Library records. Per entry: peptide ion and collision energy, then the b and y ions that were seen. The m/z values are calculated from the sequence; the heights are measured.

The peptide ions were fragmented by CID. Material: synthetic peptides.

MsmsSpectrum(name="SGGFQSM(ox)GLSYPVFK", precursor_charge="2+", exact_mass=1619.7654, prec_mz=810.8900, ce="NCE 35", mz=[294.181, 349.151, 393.250, 427.245, 477.209, 490.302, 529.273, 564.241, 636.818, 653.366, 710.352, 711.277, 738.863, 740.398, 767.374, 768.298, 853.482, 881.382, 910.503, 968.414, 1057.539, 1131.478, 1144.571, 1228.530, 1272.629, 1327.599, 1419.698, 1474.667, 1476.719], intensity=[120, 45, 20, 3, 68, 1000, 19, 41, 82, 292, 76, 111, 62, 540, 22, 25, 97, 164, 378, 93, 163, 362, 483, 14, 111, 110, 2, 85, 4], label=["y2", "b4", "y3", "y7²⁺", "b5", "y4", "y9²⁺", "b6", "y11²⁺", "y5", "y12²⁺", "b7", "y13²⁺", "y6", "y14²⁺", "b8", "y7", "b9", "y8", "b10", "y9", "b11", "y10", "b12", "y11", "b13", "y12", "b14", "y13"])

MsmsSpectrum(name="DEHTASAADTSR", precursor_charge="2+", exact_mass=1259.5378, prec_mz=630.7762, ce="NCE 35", mz=[245.077, 262.151, 354.170, 356.648, 363.199, 382.136, 440.212, 478.226, 483.183, 500.204, 508.741, 543.720, 549.263, 554.221, 573.263, 620.300, 641.253, 707.332, 712.290, 778.369, 783.327, 879.417, 898.354, 999.401, 1016.476, 1086.433, 1145.518], intensity=[20, 57, 15, 31, 485, 337, 24, 211, 288, 897, 932, 6, 384, 242, 391, 388, 103, 853, 106, 1000, 159, 954, 272, 45, 57, 23, 6], label=["b2", "y2", "y7²⁺", "b7²⁺", "y3", "b3", "y9²⁺", "y4", "b4", "b10²⁺", "y10²⁺", "b11²⁺", "y5", "b5", "y11²⁺", "y6", "b6", "y7", "b7", "y8", "b8", "y9", "b9", "b10", "y10", "b11", "y11"])

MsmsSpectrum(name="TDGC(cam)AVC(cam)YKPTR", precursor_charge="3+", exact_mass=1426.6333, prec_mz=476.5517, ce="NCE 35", mz=[175.119, 187.113, 217.082, 251.161, 274.103, 276.167, 332.692, 373.219, 412.708, 434.134, 462.242, 497.761, 501.314, 505.171, 528.218, 577.776, 604.240, 606.287, 663.800, 764.270, 824.408, 923.477, 927.333, 994.514, 1055.428, 1152.481, 1154.545], intensity=[6, 2, 98, 4, 16, 2, 9, 24, 125, 22, 115, 201, 3, 7, 33, 144, 7, 1000, 126, 1, 6, 1, 1, 1, 1, 1, 1], label=["y1", "y3²⁺", "b2", "y4²⁺", "b3", "y2", "y5²⁺", "y3", "y6²⁺", "b4", "y7²⁺", "y8²⁺", "y4", "b5", "b9²⁺", "y9²⁺", "b6", "y10²⁺", "y11²⁺", "b7", "y6", "y7", "b8", "y8", "b9", "b10", "y9"])

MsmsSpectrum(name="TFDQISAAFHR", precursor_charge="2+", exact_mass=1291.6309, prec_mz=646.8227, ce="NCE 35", mz=[249.123, 301.164, 312.178, 344.680, 364.150, 401.222, 459.246, 465.251, 492.209, 522.765, 530.283, 596.299, 601.320, 605.293, 688.353, 692.325, 763.362, 801.437, 834.399, 929.495, 981.468, 1044.522, 1118.526, 1191.591], intensity=[68, 3, 103, 6, 79, 12, 213, 81, 139, 365, 231, 69, 226, 145, 1000, 30, 24, 332, 44, 104, 36, 206, 93, 1], label=["b2", "y5²⁺", "y2", "y6²⁺", "b3", "y7²⁺", "y3", "y8²⁺", "b4", "y9²⁺", "y4", "y10²⁺", "y5", "b5", "y6", "b6", "b7", "y7", "b8", "y8", "b9", "y9", "b10", "y10"])

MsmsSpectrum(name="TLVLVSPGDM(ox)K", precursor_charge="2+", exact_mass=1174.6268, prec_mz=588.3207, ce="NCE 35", mz=[215.139, 282.128, 294.148, 314.207, 325.644, 375.179, 409.175, 427.292, 431.721, 466.197, 481.255, 526.360, 537.797, 563.249, 613.392, 650.281, 710.445, 749.350, 767.466, 862.434, 882.493, 961.502, 1029.529, 1074.586], intensity=[161, 2, 29, 227, 1, 4, 82, 237, 6, 18, 240, 490, 5, 342, 135, 1000, 4, 448, 12, 405, 30, 268, 15, 1], label=["b2", "y5²⁺", "y2", "b3", "y6²⁺", "y7²⁺", "y3", "b4", "y8²⁺", "y4", "y9²⁺", "b5", "y10²⁺", "y5", "b6", "y6", "b7", "y7", "b8", "y8", "b9", "y9", "b10", "y10"])